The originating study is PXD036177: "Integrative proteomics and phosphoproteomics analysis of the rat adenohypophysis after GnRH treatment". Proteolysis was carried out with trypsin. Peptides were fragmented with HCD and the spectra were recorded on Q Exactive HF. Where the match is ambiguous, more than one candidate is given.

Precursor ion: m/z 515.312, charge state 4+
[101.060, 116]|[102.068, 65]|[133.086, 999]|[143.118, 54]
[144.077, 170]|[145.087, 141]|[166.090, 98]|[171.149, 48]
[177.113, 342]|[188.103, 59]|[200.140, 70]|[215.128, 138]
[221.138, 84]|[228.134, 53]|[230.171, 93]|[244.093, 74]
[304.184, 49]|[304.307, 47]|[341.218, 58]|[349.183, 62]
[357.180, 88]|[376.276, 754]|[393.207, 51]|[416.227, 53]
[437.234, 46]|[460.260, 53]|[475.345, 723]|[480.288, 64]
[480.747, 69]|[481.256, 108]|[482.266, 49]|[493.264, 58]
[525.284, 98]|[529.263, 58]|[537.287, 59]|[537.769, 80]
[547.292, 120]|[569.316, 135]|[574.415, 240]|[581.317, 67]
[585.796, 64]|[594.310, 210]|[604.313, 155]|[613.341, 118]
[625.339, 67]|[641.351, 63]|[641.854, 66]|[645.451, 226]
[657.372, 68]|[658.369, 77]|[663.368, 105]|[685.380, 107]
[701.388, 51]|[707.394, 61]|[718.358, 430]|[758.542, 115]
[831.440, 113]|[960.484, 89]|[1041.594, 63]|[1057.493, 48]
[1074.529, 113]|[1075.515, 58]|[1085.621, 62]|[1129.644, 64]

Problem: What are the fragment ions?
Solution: 230.171 -> whole tag; 341.218 -> int NLL; 357.180 -> int NLE; 376.276 -> y1; 460.260 -> b2; 475.345 -> y2; 547.292 -> b3; 574.415 -> y3; 604.313 -> b4; 645.451 -> y4; 718.358 -> b5; 758.542 -> y5; 831.440 -> b6; 960.484 -> b7; 1057.493 -> b8-NH3; 1074.529 -> b8

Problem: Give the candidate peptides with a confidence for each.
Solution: [TMT6plex]-ETSGNLENLLLAVVK[TMT6plex]
How sure: 99%

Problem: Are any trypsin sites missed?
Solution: No, none.

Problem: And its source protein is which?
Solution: Annexin A5 (Anxa5, P14668), residues 226 to 240.

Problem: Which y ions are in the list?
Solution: y1, y2, y3, y4 and y5.

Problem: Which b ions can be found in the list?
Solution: b2, b3, b4, b5, b6, b7 and b8.